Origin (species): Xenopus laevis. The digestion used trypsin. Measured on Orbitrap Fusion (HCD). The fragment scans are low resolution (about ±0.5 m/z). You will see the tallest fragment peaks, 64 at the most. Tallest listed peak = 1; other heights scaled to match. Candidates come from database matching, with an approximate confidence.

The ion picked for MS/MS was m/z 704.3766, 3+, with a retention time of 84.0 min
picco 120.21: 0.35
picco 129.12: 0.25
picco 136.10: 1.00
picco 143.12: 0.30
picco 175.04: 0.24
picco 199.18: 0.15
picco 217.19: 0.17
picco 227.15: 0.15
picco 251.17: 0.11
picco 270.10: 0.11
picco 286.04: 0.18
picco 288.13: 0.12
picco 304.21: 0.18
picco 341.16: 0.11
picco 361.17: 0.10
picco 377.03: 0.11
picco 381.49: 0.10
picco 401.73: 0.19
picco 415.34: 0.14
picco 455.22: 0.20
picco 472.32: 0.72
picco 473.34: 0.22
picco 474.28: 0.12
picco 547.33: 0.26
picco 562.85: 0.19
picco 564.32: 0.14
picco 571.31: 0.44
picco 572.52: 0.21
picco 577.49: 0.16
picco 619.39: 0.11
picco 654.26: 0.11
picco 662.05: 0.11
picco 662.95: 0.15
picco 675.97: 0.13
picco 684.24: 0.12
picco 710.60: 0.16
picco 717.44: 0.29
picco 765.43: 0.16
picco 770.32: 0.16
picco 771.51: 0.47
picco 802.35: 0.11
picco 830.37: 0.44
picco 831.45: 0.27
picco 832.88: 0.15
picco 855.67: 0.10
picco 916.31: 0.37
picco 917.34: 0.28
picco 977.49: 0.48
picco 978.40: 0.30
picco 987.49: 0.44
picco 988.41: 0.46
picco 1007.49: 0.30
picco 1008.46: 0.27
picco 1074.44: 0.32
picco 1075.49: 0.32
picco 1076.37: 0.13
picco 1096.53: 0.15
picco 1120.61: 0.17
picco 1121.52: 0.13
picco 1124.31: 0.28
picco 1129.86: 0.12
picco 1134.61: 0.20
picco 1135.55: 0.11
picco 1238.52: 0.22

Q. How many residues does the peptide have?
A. 19 amino acid residues.

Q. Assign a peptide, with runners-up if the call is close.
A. STSRDAVLFFSESLVPTVR (99%)

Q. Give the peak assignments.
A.
m/z 120.21: immonium F
m/z 175.04: y1
m/z 455.22: y4-NH3
m/z 472.32: y4
m/z 473.34: y4 isotope
m/z 547.33: b5
m/z 562.85: b10(2+)
m/z 571.31: y5
m/z 684.24: y6
m/z 717.44: b7
m/z 771.51: y7
m/z 830.37: b8
m/z 831.45: b8 isotope
m/z 977.49: b9
m/z 978.40: b9 isotope
m/z 987.49: y9
m/z 1134.61: y10
m/z 1135.55: y10 isotope

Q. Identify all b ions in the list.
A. b5, b7, b8, b9 and b10.

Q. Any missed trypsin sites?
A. missed=1; after R4.